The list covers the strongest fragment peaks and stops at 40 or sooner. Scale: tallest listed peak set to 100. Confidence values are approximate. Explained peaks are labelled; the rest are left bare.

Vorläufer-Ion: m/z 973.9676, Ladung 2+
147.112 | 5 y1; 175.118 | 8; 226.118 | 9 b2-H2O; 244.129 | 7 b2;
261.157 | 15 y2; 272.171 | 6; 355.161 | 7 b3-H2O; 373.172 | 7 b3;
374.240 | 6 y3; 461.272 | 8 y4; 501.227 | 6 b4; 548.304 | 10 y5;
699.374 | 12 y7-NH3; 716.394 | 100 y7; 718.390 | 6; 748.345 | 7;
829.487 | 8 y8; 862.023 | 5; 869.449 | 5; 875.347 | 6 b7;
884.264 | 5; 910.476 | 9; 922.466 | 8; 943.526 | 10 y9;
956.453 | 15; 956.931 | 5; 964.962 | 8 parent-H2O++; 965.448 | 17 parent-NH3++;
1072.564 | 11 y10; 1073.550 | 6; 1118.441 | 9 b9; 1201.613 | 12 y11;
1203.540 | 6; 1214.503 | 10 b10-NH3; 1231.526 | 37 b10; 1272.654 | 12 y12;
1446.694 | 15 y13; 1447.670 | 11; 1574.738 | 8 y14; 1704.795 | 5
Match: DKEQC[Propionamide]AEENIPASSLNK (strong)
PTMs: propionamide on C5
Molecular formula: C79H131N23O32S
Theoretical neutral mass: 1945.9051 Da
Error: +8.0 ppm
Cleavages seen: 14 of 16
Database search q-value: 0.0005
Protein match: Integrator complex subunit 6 (INTS6, Q9UL03)
Protein positions: 779-795
Organism: Homo sapiens
Measured neutral mass: 1945.921 Da
Residues whose order the peaks leave open: D1-K2, P11-A12

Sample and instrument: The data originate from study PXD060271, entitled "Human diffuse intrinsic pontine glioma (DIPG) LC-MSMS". In terms of species, the sample is from Homo sapiens. Enzymatic digestion was performed using trypsin. Spectra from Q Exactive HF, fragmentation method HCD.